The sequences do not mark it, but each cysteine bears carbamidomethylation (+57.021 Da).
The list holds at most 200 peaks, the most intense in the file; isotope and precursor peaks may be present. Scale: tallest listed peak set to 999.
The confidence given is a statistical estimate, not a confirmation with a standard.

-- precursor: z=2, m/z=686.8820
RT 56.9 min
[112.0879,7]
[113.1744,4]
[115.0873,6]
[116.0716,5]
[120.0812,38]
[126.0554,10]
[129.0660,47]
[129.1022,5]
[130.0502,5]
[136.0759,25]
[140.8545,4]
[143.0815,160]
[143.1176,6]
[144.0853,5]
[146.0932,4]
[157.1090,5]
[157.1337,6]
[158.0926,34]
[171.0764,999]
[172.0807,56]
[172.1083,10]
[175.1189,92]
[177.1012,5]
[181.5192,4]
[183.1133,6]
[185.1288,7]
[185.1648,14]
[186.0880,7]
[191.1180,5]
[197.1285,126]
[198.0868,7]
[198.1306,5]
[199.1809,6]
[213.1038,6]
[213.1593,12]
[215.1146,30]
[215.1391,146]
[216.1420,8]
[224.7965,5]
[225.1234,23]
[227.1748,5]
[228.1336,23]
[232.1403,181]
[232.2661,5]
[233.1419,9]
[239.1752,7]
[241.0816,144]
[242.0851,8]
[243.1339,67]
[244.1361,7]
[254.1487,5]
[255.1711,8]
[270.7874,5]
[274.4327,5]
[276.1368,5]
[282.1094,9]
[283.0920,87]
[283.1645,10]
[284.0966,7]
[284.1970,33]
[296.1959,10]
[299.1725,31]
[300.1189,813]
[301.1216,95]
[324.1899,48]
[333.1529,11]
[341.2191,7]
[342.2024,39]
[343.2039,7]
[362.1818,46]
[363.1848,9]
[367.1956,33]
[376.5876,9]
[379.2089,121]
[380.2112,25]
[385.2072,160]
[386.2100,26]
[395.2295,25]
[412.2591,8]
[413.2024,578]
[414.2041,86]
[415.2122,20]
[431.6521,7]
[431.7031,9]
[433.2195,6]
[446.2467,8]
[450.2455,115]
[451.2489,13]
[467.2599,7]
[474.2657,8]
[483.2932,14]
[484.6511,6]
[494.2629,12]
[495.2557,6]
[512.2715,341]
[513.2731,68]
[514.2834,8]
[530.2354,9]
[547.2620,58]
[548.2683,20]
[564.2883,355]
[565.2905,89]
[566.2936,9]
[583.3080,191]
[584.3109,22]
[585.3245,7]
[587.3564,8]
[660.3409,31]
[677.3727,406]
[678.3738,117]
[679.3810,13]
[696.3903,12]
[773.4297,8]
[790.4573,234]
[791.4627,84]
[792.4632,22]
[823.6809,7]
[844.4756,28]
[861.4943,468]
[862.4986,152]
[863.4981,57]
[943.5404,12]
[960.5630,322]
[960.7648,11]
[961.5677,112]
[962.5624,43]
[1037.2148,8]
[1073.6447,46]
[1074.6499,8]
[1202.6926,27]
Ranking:
* (ac)-QEIVALLNAFGR | 0.99
Modified residues: acetylation on the N-terminus | Chemical formula: C62H101N17O18 | Mass error: -1.2 ppm | Intensity explained: 91% | Backbone bonds with an ion: 11 of 11 | Precursor neutral mass: 1371.749 Da | Residues whose order the peaks leave open: none
Interpreted peaks:
112.0879 imm R-NH3
120.0812 imm F
143.0815 a1
144.0853 a1 M+1
157.1090 y1-H2O
157.1337 internal-AL-CO
158.0926 y1-NH3
171.0764 b1
172.0807 b1 M+1
175.1189 y1
185.1288 internal-AL
185.1648 internal-IV-CO
186.0880 internal-NA
199.1809 internal-LL-CO
213.1593 internal-IV
215.1146 y2-NH3
215.1391 internal-EI-CO
216.1420 internal-EI-CO M+1
225.1234 internal-EI-H2O
227.1748 internal-LL
228.1336 internal-LN
232.1403 y2
233.1419 y2 M+1
243.1339 internal-EI
244.1361 internal-EI M+1
276.1368 internal-AFG
282.1094 b2-H2O
283.0920 b2-NH3
284.0966 b2-NH3 M+1
284.1970 internal-IVA
299.1725 internal-LNA
300.1189 b2
301.1216 b2 M+1
324.1899 internal-EIV-H2O
333.1529 internal-NAF
341.2191 internal-LLN
342.2024 internal-EIV
343.2039 internal-EIV M+1
362.1818 y3-NH3
363.1848 y3-NH3 M+1
379.2089 y3
380.2112 y3 M+1
385.2072 a3
386.2100 a3 M+1
413.2024 b3
414.2041 b3 M+1
433.2195 y4-NH3
450.2455 y4
451.2489 y4 M+1
494.2629 b4-H2O
512.2715 b4
513.2731 b4 M+1
547.2620 y5-NH3
548.2683 y5-NH3 M+1
564.2883 y5
565.2905 y5 M+1
566.2936 y5 M+2
583.3080 b5
584.3109 b5 M+1
660.3409 y6-NH3
677.3727 y6
678.3738 y6 M+1
679.3810 y6 M+2
696.3903 b6
773.4297 y7-NH3
790.4573 y7
791.4627 y7 M+1
792.4632 y7 M+2
861.4943 y8
862.4986 y8 M+1
863.4981 y8 M+2
943.5404 y9-NH3
960.5630 y9
961.5677 y9 M+1
962.5624 y9 M+2
1073.6447 y10
1074.6499 y10 M+1
1202.6926 y11

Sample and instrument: This one is from Homo sapiens. Protease: trypsin. The fragments were produced by HCD.